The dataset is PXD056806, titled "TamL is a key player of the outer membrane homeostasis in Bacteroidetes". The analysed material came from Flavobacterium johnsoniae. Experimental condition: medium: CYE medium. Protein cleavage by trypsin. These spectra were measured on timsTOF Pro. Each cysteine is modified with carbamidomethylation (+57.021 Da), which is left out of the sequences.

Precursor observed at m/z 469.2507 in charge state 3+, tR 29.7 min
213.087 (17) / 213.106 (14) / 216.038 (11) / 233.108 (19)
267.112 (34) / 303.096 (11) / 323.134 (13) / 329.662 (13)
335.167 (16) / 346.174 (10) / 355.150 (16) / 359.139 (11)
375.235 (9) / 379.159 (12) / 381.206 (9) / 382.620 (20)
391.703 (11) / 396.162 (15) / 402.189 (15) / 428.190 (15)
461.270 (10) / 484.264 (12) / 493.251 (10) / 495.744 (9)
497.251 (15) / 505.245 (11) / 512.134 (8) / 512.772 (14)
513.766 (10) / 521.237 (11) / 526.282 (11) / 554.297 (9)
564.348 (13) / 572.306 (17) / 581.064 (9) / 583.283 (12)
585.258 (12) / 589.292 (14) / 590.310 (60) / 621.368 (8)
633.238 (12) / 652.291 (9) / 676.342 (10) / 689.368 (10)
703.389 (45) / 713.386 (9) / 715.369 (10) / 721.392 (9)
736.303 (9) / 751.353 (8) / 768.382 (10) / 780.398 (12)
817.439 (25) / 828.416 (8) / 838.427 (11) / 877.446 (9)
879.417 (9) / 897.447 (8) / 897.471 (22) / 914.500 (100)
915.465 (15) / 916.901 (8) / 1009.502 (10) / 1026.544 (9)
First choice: YSIQPNLEEGKK
Posterior probability: 90%
Formula: C62H100N16O21
Error: +3.8 ppm
Intensity explained: 33%
Backbone bonds with an ion: 5 of 11
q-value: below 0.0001
Residues the ladder does not order: Y1-Q4, E9-K12
What each peak is: 461.270 y4; 590.310 y5; 703.389 y6; 817.439 y7; 914.500 y8; 589.292 b5; 572.306 y5-H2O; 897.471 y8-NH3; 512.772 y9-H2O++; 346.174 b3-H2O